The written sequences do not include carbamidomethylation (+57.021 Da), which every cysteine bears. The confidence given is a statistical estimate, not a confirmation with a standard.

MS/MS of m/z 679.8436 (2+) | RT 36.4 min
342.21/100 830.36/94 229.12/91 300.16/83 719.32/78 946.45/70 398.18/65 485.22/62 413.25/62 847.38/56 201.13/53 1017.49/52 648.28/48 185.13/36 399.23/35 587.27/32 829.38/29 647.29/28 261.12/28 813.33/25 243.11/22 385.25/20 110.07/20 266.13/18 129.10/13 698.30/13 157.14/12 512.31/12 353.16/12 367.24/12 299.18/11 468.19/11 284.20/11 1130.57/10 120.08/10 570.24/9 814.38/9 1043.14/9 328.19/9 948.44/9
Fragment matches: 110.07 is immonium H | 157.14 is internal-LA-28 | 185.13 is internal-LA | 201.13 is a2 | 229.12 is b2 | 243.11 is y2-18 | 261.12 is y2 | 266.13 is internal-HQ | 284.20 is internal-LAV | 299.18 is internal-AVQ | 300.16 is internal-DLA | 342.21 is b3 | 353.16 is internal-SHQ | 385.25 is a4 | 398.18 is y3 | 399.23 is internal-DLAV | 413.25 is b4 | 468.19 is y4-17 | 485.22 is y4 | 512.31 is b5 | 648.28 is y5 | 719.32 is y6 | 829.38 is y7-18 | 830.36 is y7-17 | 847.38 is y7 | 946.45 is y8 | 1017.49 is y9 | 1130.57 is y10
Suggested sequence: LDLAVQAYSHQN (prob. 0.99)
Mods: none
Error: +7.4 ppm
Backbone bonds with an ion: 9 of 11
Source protein: Gap junction gamma-1 protein (GJC1, P36383)
Location: 349-360
Protein's organism: Homo sapiens
Measured neutral mass: 1357.673 Da
Stretches of unproven order: L1-D2, Q11-N12

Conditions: In terms of species, the sample is from Homo sapiens. Method used for fragmentation: HCD.